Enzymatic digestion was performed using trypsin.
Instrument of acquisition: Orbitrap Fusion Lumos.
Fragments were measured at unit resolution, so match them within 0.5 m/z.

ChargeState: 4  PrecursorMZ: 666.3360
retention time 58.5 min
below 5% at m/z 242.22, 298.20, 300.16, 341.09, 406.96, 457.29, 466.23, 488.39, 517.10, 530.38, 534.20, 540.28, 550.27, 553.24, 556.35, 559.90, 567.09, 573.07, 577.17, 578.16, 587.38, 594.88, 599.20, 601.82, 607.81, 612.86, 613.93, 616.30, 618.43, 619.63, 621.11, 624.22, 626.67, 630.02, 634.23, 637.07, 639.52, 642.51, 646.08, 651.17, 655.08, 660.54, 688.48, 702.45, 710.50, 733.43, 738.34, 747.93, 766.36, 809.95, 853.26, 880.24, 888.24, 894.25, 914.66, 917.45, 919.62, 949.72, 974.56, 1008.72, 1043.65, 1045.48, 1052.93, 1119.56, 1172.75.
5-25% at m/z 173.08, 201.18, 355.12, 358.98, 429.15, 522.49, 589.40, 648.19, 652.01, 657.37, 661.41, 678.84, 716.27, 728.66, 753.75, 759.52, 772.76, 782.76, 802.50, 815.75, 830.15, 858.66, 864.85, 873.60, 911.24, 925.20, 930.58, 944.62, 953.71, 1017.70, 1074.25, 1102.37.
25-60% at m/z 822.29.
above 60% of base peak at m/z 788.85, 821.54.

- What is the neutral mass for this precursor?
  The calculation (m/z − 1.00728) × 4 returns 2661.315 Da.

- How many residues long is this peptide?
  Residue count: 23.

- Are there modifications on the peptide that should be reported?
  Yes. Modification list: carbamidomethylation on C8.

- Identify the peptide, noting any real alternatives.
  AEVSELKC(cam)SDLEEELKNVTNNLK (confidence 0.99)

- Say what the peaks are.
  173.08 -> a(2), 201.18 -> b(2), 300.16 -> b(3), 488.39 -> y(4), 589.40 -> y(5), 688.48 -> y(6), 716.27 -> y(12)++, 759.52 -> y(19)+++, 772.76 -> y(13)++, 782.76 -> y(20)-H2O+++ or y(20)-NH3+++, 788.85 -> y(20)+++, 802.50 -> y(7), 821.54 -> y(21)+++, 873.60 -> y(15)++, 917.45 -> b(8), 930.58 -> y(8), 953.71 -> y(16)++, 1017.70 -> y(17)++, 1043.65 -> y(9), 1119.56 -> b(10), 1172.75 -> y(10)

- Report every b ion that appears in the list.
  b2, b3, b8 and b10.

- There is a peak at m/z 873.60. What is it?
  That's y(15)++ at m/z 873.60, in other words the last 15 residues (SDLEEELKNVTNNLK), charge 2+.

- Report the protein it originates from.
  Tropomyosin alpha-4 chain isoform X2 (TPM4, A0A6J0SJV9), residues 183 to 205.

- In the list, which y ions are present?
  y4, y5, y6, y7, y8, y9, y10, y12, y13, y15, y16, y17, y19, y20 and y21.